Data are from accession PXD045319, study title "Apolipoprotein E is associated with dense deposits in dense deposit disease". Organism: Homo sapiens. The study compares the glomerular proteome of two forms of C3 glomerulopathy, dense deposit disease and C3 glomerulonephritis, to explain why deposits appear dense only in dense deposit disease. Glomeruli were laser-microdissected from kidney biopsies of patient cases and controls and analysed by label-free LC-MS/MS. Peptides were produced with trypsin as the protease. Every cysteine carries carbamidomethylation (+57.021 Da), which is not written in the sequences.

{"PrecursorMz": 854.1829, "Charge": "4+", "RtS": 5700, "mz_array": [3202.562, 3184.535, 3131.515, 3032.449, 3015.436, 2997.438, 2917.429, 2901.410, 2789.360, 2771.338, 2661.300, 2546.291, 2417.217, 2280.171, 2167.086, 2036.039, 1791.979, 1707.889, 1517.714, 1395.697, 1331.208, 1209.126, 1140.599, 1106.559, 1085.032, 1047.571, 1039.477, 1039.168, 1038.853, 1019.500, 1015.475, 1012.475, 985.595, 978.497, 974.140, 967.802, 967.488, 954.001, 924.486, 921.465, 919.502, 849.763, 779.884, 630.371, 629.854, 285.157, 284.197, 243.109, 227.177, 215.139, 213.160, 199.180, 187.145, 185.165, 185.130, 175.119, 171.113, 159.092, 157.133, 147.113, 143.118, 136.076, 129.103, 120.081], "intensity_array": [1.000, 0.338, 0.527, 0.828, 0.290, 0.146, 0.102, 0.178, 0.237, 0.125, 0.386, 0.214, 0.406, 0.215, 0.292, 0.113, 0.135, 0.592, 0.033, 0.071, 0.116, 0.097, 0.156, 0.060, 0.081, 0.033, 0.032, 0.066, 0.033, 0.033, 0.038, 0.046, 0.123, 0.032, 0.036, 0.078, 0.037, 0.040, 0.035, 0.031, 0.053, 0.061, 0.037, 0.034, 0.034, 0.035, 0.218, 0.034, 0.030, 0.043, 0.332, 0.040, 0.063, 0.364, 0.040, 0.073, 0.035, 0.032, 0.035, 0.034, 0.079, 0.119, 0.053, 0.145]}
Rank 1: VLAVNQENEHLMEDYEKLASDLLEWIRR
Estimated confidence: confident
Modified residues: none
Precursor error: -1.8 ppm
Share of listed intensity explained: 44%
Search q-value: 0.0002
Source protein: Alpha-actinin-4 (ACTN4, O43707)
Taxon: Homo sapiens
Precursor neutral mass: 3412.702 Da
Peak annotations: y19 = 2417.217, a2 = 185.165, y26-NH3 = 3184.535, b2 = 213.160, y17 = 2167.086, y22 = 2789.360, b3 = 284.197, y18 = 2280.171, y20 = 2546.291, y18^2+ = 1140.599, y14 = 1791.979, y22-H2O = 2771.338, y7 = 985.595, Imm-Y = 136.076, y16 = 2036.039, y23 = 2917.429, y19^2+ = 1209.126, internal AV-CO = 143.118, y1 = 175.119, internal LL-CO = 199.180, y15^2+ = 954.001, internal LA = 185.130, internal AV = 171.113, internal LA-CO = 157.133, internal AVN = 285.157, y4 = 630.371, y10^2+ = 629.854, internal NQ = 243.109, Imm-W = 159.092, internal LL = 227.177